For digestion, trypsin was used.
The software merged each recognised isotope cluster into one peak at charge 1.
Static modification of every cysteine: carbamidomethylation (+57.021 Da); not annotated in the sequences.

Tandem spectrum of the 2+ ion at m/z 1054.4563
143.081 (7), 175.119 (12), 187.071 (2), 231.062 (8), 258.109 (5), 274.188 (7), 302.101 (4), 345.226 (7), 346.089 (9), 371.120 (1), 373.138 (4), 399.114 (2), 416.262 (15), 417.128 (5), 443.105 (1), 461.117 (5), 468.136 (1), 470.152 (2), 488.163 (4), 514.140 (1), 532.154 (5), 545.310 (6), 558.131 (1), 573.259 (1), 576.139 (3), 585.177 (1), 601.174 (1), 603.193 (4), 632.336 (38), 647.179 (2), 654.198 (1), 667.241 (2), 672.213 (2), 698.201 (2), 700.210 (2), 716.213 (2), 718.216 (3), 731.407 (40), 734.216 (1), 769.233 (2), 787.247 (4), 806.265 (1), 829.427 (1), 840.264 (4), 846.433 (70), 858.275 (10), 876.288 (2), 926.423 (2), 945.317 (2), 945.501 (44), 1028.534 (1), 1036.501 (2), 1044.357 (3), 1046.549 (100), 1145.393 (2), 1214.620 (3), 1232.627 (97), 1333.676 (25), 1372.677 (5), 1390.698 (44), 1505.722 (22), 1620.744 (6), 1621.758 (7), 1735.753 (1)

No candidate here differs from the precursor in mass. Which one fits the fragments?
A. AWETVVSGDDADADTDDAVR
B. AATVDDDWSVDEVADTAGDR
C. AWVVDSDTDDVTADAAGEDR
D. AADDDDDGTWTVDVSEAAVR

Answer: D
How many b and y ions match? 3 for A, 3 for B, 1 for C and 22 for D.

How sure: secure
Peak identities: {"143.081": "b2", "175.119": "y1", "187.071": "int AD", "231.062": "int DD", "258.109": "b3", "274.188": "y2", "302.101": "int ADD", "345.226": "y3", "346.089": "int DDD", "373.138": "b4", "416.262": "y4", "417.128": "int ADDD", "461.117": "int DDDD", "470.152": "b5-H2O", "488.163": "b5", "545.310": "y5", "585.177": "b6-H2O", "603.193": "b6", "632.336": "y6", "700.210": "b7-H2O", "718.216": "b7", "731.407": "y7", "846.433": "y8", "858.275": "b9-H2O", "876.288": "b9", "945.501": "y9", "1028.534": "y10-H2O", "1044.357": "b10-H2O", "1046.549": "y10", "1145.393": "b11-H2O", "1214.620": "y11-H2O", "1232.627": "y11", "1333.676": "y12", "1372.677": "y13-H2O", "1390.698": "y13", "1505.722": "y14", "1620.744": "y15", "1621.758": "y15 iso1"}